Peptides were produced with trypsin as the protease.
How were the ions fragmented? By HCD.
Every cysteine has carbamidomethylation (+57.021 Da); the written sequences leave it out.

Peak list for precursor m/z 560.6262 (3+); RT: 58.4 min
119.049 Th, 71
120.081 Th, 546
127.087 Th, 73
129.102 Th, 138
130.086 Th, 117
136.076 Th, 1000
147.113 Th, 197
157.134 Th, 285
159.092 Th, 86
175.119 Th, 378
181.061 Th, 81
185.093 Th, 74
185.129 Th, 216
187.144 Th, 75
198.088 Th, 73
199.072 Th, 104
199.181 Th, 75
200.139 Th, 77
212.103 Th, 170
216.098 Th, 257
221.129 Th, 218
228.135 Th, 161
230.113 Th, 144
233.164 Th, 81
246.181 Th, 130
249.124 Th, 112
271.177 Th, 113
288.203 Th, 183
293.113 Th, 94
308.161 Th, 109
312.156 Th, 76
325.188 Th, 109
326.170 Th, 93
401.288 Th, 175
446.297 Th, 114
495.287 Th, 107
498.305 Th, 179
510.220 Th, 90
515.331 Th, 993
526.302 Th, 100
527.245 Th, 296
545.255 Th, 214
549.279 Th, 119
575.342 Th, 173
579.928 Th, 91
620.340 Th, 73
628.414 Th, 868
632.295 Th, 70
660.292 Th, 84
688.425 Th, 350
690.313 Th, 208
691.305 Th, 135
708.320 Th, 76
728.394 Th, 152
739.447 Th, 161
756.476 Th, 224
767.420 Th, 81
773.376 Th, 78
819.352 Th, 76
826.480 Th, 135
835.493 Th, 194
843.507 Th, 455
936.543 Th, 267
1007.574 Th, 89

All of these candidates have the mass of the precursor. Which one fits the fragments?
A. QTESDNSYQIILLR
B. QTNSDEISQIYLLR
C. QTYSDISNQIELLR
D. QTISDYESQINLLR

Option: D; peptide: QTISDYESQINLLR. Ion types: b and y; matched: 4 for A, 4 for B, 5 for C and 10 for D.

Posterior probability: 0.99
Peaks accounted for:
imm. Y: 136.076
y1: 175.119
int SQ-H2O: 198.088
int IN-CO: 200.139
b2-H2O: 212.103
int SQ: 216.098
int IN: 228.135
b2: 230.113
y2-NH3: 271.177
y2: 288.203
int YE: 293.113
b3-H2O: 325.188
b3-NH3: 326.170
y3: 401.288
y4-NH3: 498.305
y4: 515.331
b5-H2O: 527.245
b5: 545.255
y5: 628.414
b6-H2O: 690.313
b6: 708.320
y6-NH3: 739.447
y6: 756.476
b7-H2O: 819.352
y7-NH3: 826.480
y7: 843.507
Another precursor seems to contribute: LATFIESIVK/2 at m/z 560.83, with y1 147.113, b2 185.129, y2 246.181, y4 446.297, y5 575.342, y6 688.425, y7 835.493, y8 936.543, y9 1007.574